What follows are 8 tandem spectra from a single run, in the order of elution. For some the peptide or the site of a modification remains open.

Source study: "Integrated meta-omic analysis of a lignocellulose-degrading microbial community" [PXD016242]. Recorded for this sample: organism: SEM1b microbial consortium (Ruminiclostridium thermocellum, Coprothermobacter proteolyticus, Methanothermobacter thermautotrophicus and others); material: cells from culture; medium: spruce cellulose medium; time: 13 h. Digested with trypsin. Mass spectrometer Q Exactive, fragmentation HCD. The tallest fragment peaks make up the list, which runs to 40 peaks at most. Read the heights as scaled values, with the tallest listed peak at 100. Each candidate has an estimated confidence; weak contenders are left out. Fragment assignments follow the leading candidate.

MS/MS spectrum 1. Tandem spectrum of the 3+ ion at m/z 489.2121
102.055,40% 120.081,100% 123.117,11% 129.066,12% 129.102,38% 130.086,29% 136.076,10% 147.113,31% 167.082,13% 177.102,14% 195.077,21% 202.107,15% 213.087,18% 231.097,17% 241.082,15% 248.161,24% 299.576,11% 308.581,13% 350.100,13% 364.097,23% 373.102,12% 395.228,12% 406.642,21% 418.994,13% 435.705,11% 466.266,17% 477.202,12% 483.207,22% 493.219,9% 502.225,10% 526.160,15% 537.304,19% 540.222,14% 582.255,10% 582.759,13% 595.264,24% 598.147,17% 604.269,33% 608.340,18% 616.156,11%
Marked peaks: 147.113 y(1) +K | 248.161 y(2) +T | 395.228 y(3) +F | 466.266 y(4) +A | 537.304 y(5) +A | 608.340 y(6) +A | 502.225 y(9)++ +D[+37.9469]EI | 604.269 y(11)++ +GF | 616.156 b(5) | 129.102 y(1)-H2O | 130.086 y(1)-NH3 | 493.219 y(9)-H2O++ | 595.264 y(11)-H2O++ | 241.082 b(2)-H2O | 598.147 b(5)-H2O | 102.055 a(1) | 231.097 a(2) | 483.207 prec-H2O+++ | 120.081 immonium F
Putative IDs:
- EEGFDEIAAAFTK + a calcium ion in place of two protons (+37.947 Da) (site open), 90%

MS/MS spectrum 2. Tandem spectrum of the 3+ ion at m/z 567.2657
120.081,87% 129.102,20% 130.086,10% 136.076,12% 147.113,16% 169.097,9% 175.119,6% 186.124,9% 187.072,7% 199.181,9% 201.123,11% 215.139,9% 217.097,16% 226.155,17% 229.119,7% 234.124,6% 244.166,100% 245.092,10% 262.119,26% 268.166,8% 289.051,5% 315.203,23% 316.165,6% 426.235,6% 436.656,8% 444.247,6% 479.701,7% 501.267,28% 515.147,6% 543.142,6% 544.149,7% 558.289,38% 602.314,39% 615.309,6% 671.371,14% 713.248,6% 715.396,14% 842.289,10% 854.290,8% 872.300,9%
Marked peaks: 147.113 y(1) +K | 244.166 y(2) +P | 315.203 y(3) +A | 444.247 y(4) +E | 501.267 y(5) +G | 602.314 y(6) +T | 715.396 y(7) +L | 262.119 b(2) +FN | 543.142 b(4) +VE[+52.9115] | 872.300 b(7) +LSE | 129.102 y(1)-H2O | 130.086 y(1)-NH3 | 226.155 y(2)-H2O | 426.235 y(4)-H2O | 245.092 b(2)-NH3 | 854.290 b(7)-H2O | 234.124 a(2) | 515.147 a(4) | 169.097 int. AP | 187.072 int. GE | 201.123 int. LS | 215.139 int. LT | 120.081 immonium F
Putative IDs:
- FNVELSEILTGEAPK + an iron(III) ion in place of three protons (+52.911 Da) (site open), 90%

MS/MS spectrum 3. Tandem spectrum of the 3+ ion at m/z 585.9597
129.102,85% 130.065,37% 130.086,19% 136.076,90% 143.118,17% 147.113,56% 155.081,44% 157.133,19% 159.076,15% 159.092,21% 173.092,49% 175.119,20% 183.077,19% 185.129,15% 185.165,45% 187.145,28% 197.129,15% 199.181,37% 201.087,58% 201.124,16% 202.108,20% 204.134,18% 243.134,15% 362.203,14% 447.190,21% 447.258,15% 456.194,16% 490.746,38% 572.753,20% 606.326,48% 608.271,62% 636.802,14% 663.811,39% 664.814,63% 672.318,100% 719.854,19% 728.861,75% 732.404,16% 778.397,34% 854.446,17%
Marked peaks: 147.113 y(1) +K | 204.134 y(2) +G | 362.203 y(4) +GT | 732.404 y(7) +WAI | 636.802 y(11)++ | 672.318 y(12)++ +A | 728.861 y(13)++ +I | 778.397 y(14)++ +V | 201.087 b(2) +EA | 129.102 y(1)-H2O | 130.086 y(1)-NH3 | 663.811 y(12)-NH3++ | 719.854 y(13)-H2O++ | 183.077 b(2)-H2O | 173.092 a(2) | 157.133 int. IA-CO | 159.076 int. GT | 185.129 int. IA | 447.258 int. VIAY | 136.076 immonium Y | 159.092 immonium W
Putative IDs:
- EAVIAYEPIWAIGTGK with a calcium ion in place of two protons (+37.947 Da); the site is not settled, 90%

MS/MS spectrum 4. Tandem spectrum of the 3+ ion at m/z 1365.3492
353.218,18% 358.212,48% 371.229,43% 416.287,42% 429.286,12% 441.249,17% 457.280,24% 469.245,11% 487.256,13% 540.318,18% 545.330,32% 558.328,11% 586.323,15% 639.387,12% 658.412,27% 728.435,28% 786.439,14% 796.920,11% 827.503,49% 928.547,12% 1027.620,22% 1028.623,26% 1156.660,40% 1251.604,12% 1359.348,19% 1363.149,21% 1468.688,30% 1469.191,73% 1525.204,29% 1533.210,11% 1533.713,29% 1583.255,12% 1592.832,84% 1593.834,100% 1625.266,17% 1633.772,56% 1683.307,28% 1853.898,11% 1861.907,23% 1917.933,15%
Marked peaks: 416.287 y(4) | 545.330 y(5) +E | 658.412 y(6) +I | 1592.832 y(14) | 796.920 y(14)++ | 1363.149 y(24)++ | 1469.191 y(26)++ +PD | 1533.713 y(27)++ +E | 1583.255 y(28)++ +V | 1633.772 y(29)++ +T | 1683.307 y(30)++ +V | 1861.907 y(33)++ +PFL | 371.229 b(3) +KIE | 728.435 b(6) +PFL | 827.503 b(7) +V | 928.547 b(8) +T | 1027.620 b(9) +V | 1156.660 b(10) +E | 1525.204 y(27)-NH3++ | 1625.266 y(29)-NH3++ | 353.218 b(3)-H2O | 1359.348 prec-NH3+++ | 358.212 int. PFL | 457.280 int. PFLV | 487.256 int. IEPF | 558.328 int. PFLVT | 1028.623 b(9) isotope | 1593.834 y(14) isotope
Putative IDs:
- KIEPFLVTVEPDSNSEVNYN[+0.9840]SHPGQEFNYVIEGVLK via the M+1 peak, 30%
- KIEPFLVTVEPDSNSEVN[+0.9840]YNSHPGQEFNYVIEGVLK via the M+1 peak, 30%
- KIEPFLVTVEPDSN[+0.9840]SEVNYNSHPGQEFNYVIEGVLK via the M+1 peak, 30%

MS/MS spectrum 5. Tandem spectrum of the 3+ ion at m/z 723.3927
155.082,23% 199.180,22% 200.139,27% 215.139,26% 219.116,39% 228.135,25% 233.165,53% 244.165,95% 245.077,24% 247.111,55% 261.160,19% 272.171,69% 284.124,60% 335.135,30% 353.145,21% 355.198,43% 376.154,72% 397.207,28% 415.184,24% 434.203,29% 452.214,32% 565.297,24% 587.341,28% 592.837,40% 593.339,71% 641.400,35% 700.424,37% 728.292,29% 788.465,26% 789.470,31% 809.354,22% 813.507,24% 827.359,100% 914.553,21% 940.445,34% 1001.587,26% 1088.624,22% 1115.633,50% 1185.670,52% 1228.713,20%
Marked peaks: 244.165 y(2) +PK | 587.341 y(5) +TLE | 700.424 y(6) +I | 813.507 y(7) +L | 914.553 y(8) +T | 1001.587 y(9) +S | 1115.633 y(10) +N | 1228.713 y(11) +L | 247.111 b(2) +M[+15.9949]V | 376.154 b(3) +E | 728.292 b(7) | 827.359 b(8) +V | 940.445 b(9) +I | 355.198 y(3)-H2O | 809.354 b(8)-H2O | 219.116 a(2) | 200.139 int. LN-CO | 215.139 int. TL | 228.135 int. LN | 353.145 int. PN[-17.0265]GT | 452.214 int. PN[-17.0265]GTV | 565.297 int. PN[-17.0265]GTVI
Putative IDs:
- M[+15.9949]VEPN[-17.0265]GTVILNSTLITLEPK, 70%

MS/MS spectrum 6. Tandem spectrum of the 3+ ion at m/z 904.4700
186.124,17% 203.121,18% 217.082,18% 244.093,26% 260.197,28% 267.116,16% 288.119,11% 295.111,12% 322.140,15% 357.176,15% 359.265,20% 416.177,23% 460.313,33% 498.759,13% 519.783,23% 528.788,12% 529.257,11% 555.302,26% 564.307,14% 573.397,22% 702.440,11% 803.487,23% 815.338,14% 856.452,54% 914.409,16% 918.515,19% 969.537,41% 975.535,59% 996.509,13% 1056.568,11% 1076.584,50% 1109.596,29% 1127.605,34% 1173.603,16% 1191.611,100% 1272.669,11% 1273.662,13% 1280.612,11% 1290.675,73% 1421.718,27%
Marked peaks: 260.197 y(2) +LK | 359.265 y(3) +V | 460.313 y(4) +T | 573.397 y(5) +L | 702.440 y(6) +E | 803.487 y(7) +T | 918.515 y(8) +D | 975.535 y(9) +G | 1076.584 y(10) +T | 1191.611 y(11) +D | 288.119 b(3) +TAD | 416.177 b(4) +Q | 529.257 b(5) +I | 856.452 b(8) +AK[+57.0215]A | 969.537 b(9) +I | 1056.568 b(10) +S | 528.788 b(10)++ | 1127.605 b(11) +A | 564.307 b(11)++ | 1290.675 b(12) +Y | 1421.718 b(13) +M | 1173.603 y(11)-H2O | 519.783 b(10)-H2O++ | 1109.596 b(11)-H2O | 555.302 b(11)-H2O++ | 1272.669 b(12)-H2O | 217.082 int. DT | 244.093 int. DQ | 267.116 int. YM-CO | 295.111 int. YM | 322.140 int. SAY | 357.176 int. DQI | 1273.662 b(12)-H2O isotope
Putative IDs:
- TADQIAK[+57.0215]AISAYMVDTGDTELTVLK, 70%

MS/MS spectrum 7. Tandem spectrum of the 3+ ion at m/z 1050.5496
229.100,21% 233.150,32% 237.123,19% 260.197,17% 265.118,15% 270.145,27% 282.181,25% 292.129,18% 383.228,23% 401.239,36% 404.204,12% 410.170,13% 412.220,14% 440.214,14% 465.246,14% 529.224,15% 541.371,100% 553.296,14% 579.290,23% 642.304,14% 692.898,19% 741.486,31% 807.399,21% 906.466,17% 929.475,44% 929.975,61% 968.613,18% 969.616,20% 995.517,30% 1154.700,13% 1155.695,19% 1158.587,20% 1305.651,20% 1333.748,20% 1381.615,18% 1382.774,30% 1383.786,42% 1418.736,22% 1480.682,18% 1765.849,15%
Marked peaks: 260.197 y(2) +LK | 541.371 y(5) +PAI | 741.486 y(7) +SI | 968.613 y(9) +NL | 1154.700 y(10) +W | 1382.774 y(12) +PM | 995.517 y(26)+++ | 265.118 b(2) +YT | 1381.615 b(11) | 1480.682 b(12) +V | 1765.849 b(15) +IAT | 410.170 b(3)-H2O | 237.123 a(2) | 270.145 int. ATP | 282.181 int. IPA | 383.228 int. IATP | 529.224 int. PMWN | 642.304 int. PMWNL | 969.616 y(9) isotope | 1155.695 y(10) isotope | 1383.786 y(12) isotope
Putative IDs:
- YTYQ[+0.9840]FAEADKYVIATPMWNLSIPAILK via the M+2 peak, 55%
- YTYQFAEADKYVIATPMWNLSIPAILK via the M+3 peak, 35%

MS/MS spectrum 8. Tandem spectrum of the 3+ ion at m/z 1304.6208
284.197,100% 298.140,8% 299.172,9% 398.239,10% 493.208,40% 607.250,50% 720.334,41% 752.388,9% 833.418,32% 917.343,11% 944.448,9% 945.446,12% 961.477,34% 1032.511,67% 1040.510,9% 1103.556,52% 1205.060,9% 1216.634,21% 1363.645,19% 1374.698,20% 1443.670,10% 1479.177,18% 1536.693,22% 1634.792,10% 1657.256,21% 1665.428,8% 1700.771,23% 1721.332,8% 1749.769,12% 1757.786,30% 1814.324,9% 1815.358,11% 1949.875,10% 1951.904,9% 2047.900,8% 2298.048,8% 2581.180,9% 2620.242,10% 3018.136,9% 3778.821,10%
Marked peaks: 493.208 y(4) | 607.250 y(5) +N | 720.334 y(6) +L | 833.418 y(7) +L | 961.477 y(8) +Q | 1032.511 y(9) +A | 1103.556 y(10) +A | 1216.634 y(11) +L | 1374.698 y(13) +AS | 1634.792 y(15) +EM | 1949.875 y(18) +DAE | 2298.048 y(21) +GYK | 1363.645 y(25)++ | 1443.670 y(26)++ +C[+57.0215] | 1479.177 y(27)++ +A | 1657.256 y(31)++ | 1700.771 y(32)++ +S | 1757.786 y(33)++ +N | 1814.324 y(34)++ +I | 284.197 b(3) +ALV | 944.448 y(8)-NH3 | 1205.060 y(22)-H2O++ | 752.388 b(8)-NH3 | 945.446 y(8)-NH3 isotope
Putative IDs:
- ALVINSGNANAC[+57.0215]LGEQ[+0.9840]GYKDAEEMASLAAQLLNC[+57.0215]DAK via the M+1 peak, 85%
Modifications: carbamidomethylation on C12, deamidation on Q16 and carbamidomethylation on C34 | Share of listed intensity explained: 80% | Bond coverage: 19 of 36